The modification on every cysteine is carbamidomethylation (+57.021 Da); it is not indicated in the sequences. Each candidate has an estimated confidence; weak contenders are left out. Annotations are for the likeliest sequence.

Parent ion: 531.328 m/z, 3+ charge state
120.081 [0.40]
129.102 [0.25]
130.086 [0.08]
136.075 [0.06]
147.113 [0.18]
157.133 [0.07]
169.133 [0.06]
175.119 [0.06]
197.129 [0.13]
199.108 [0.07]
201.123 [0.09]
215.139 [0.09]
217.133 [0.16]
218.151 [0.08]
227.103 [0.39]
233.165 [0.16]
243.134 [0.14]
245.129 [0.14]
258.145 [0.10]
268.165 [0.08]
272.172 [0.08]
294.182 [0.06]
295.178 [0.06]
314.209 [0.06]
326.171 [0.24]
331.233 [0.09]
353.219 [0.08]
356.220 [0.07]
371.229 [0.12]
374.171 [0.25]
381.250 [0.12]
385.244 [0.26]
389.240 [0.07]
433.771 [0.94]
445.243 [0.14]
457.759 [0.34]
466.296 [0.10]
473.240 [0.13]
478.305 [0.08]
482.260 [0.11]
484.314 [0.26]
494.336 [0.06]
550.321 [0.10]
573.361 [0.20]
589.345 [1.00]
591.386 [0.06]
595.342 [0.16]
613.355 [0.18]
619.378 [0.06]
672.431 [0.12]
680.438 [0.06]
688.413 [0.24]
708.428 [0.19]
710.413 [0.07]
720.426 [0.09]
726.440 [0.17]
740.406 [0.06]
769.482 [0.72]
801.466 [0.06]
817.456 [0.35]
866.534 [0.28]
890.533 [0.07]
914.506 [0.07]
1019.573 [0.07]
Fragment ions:
129.102,y1-H2O
130.086,y1-NH3
147.113,y1
169.133,internal PV-CO
197.129,internal PV
215.139,a2
243.134,b2
258.145,y2-H2O
268.165,internal PVA
294.182,internal PPV
353.219,b3-H2O
356.220,internal ELL
371.229,b3
381.250,internal PVAL
385.244,y7^2
389.240,y3
433.771,y8^2
478.305,internal PPVAL
482.260,b4-H2O
484.314,y4-H2O
494.336,internal PVALL
573.361,y5
591.386,internal PPVALL
595.342,b5-H2O
613.355,b5
672.431,y6
708.428,b6-H2O
726.440,b6
769.482,y7
866.534,y8
Top hit: EIKELLPPVALLEK
Match probability: 0.99
Calculated monoisotopic mass: 1590.9596 Da | Bond coverage: 9 of 13 | From protein: Phospho-2-dehydro-3-deoxyheptonate aldolase, Phe-sensitive (aroG, P0AB92) | Residues: 12-25 | Measured neutral mass: 1590.962 Da

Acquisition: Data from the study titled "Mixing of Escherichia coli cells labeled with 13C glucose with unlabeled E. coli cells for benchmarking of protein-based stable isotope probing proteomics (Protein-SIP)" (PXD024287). The biological material was derived from Escherichia coli. Sample details: strain: K-12; material: cell pellet; medium: M9 minimal medium with glucose. Proteins were cut into peptides with trypsin. Acquisition: HCD on Q Exactive Plus.